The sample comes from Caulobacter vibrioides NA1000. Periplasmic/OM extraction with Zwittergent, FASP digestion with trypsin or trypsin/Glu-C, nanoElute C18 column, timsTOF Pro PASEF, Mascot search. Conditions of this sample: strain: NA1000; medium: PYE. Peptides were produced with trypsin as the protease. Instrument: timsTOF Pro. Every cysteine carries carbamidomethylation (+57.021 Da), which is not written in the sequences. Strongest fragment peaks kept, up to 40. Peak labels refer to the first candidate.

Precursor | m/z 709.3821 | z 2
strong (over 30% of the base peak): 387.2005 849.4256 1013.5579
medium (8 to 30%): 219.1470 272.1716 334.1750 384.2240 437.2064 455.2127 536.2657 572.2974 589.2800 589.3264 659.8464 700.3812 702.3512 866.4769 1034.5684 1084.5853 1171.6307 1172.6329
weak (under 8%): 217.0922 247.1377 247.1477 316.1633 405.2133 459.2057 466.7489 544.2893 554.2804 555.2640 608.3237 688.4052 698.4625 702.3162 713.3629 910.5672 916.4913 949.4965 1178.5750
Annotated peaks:
589.3264	y5
688.4052	y6 +V
1013.5579	y9 +PDL
1084.5853	y10 +A
1171.6307	y11 +S
659.8464	y12++ +F
247.1477	b2 +VF
334.1750	b3 +S
405.2133	b4 +A
572.2974	y5-NH3
316.1633	b3-H2O
387.2005	b4-H2O
219.1470	a2
700.3812	parent-H2O++
1172.6329	y11 isotope
Peptide call: VFSAPDLVLEATR
Probability correct: 90%
PTMs: none
Elemental formula: C64H104N16O20
Calculated monoisotopic mass: 1416.7613 Da
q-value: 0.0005
Protein match: LacI-family transcriptional regulator (CCNA_01699, A0A0H3CA26)
Position in protein: 21-33
Protein's organism: Caulobacter vibrioides
Precursor neutral mass: 1416.750 Da